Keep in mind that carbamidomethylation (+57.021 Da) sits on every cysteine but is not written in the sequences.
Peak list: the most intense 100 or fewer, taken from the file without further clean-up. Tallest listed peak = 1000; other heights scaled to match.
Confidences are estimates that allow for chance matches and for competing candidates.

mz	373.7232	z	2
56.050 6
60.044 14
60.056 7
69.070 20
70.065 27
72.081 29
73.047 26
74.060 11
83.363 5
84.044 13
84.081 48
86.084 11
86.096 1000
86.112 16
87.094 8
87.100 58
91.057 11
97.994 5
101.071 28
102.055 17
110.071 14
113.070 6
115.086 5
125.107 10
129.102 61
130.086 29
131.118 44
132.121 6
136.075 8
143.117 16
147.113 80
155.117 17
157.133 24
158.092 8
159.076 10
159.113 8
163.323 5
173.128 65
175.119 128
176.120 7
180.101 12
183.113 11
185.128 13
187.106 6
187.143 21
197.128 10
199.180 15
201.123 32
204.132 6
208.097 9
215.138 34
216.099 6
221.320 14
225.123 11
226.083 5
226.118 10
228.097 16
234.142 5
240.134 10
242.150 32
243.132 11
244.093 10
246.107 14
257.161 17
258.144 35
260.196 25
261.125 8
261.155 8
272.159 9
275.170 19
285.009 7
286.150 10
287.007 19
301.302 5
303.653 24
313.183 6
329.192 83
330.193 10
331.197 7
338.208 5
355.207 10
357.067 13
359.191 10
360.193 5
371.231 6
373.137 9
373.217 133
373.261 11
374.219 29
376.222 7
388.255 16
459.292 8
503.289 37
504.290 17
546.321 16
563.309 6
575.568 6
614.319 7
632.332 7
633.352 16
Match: LSSALQK
ID confidence: 95%
PTMs: none; Precursor mass error: -2.1 ppm; Intensity explained: 59%; Protein: Tuftelin-interacting protein 11 (TFIP11, Q9UBB9); Location: 574-580; Species: Homo sapiens
Fragment annotation:
imm L/I 86.10
y1+ 147.11
a2+ 173.13
y1-H2O+ 129.10
imm L/I M+1 87.10
imm K-NH3 84.08
y2-NH3+ 258.14
internal LQ 242.15
b2+ 201.12
y1-NH3+ 130.09
imm Q 101.07
internal AL-CO 157.13
y2+ 275.17
y2-H2O+ 257.16
y3+ 388.26
y6+ 633.35
y5+ 546.32
internal SSA-H2O 228.10
imm S 60.04
internal SSA 246.11
imm Q-NH3 84.04
internal AL 185.13
b2-H2O+ 183.11
b4+ 359.19
internal SA 159.08
internal SAL 272.16
y4+ 459.29
a4+ 331.20
internal ALQ 313.18
y3-NH3+ 371.23
b4+ M+1 360.19

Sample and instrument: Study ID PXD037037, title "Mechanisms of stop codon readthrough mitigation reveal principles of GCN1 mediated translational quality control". The study's record names Caenorhabditis elegans and Homo sapiens. The sample was digested using trypsin. Spectra were acquired by HCD fragmentation; the instrument was Q Exactive HF.